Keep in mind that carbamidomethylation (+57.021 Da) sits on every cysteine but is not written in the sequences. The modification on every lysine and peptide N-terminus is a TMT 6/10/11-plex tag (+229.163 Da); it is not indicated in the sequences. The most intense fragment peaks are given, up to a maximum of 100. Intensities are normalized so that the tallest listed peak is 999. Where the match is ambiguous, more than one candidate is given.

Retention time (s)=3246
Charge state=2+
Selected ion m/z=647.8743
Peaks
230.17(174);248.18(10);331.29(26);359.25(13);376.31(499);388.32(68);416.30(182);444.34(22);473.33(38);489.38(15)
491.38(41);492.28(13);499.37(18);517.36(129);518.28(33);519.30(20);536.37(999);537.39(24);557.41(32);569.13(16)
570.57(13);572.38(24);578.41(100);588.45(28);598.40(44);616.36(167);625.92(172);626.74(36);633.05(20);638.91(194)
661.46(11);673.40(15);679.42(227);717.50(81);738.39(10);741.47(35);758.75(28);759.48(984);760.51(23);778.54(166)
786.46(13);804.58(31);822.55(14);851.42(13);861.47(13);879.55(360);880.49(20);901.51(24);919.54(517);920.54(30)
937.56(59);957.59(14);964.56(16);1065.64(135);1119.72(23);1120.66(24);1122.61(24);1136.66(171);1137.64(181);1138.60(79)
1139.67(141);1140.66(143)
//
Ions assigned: 376.31 y_1 +K | 491.38 y_2 +D | 578.41 y_3 +S | 679.42 y_4 +T | 778.54 y_5 +V | 879.55 y_6 +T | 416.30 b_1 +W | 517.36 b_2 +T | 616.36 b_3 +V | 717.50 b_4 +T | 804.58 b_5 +S | 919.54 b_6 +D | 473.33 y_2-H2O | 661.46 y_4-H2O | 331.29 y_4-H2O^2+ | 499.37 b_2-H2O | 598.40 b_3-H2O | 786.46 b_5-H2O | 901.51 b_6-H2O | 388.32 a_1 | 489.38 a_2 | 588.45 a_3 | 638.91 parent-H2O^2+ | 492.28 y_2 isotope | 518.28 b_2 isotope | 880.49 y_6 isotope | 920.54 b_6 isotope
Likeliest peptide: WTVTSDK
Confidence: almost certain
PTMs: only the fixed ones | Calculated monoisotopic mass: 1293.7334 Da | Precursor error: +0.5 ppm | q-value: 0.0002 | Protein match: Complex I intermediate-associated protein 30, mitochondrial (NDUFAF1, Q9Y375) | Residues: 136-142 | Organism: Homo sapiens | Neutral mass: 1293.734 Da | Stretches of unproven order: none

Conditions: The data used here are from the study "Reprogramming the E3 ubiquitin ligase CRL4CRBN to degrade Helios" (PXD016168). The sample comes from Homo sapiens. Enzyme: trypsin. Data were collected with CID fragmentation on Orbitrap Fusion Lumos. Fragment masses are of low resolution, good to about 0.5 m/z.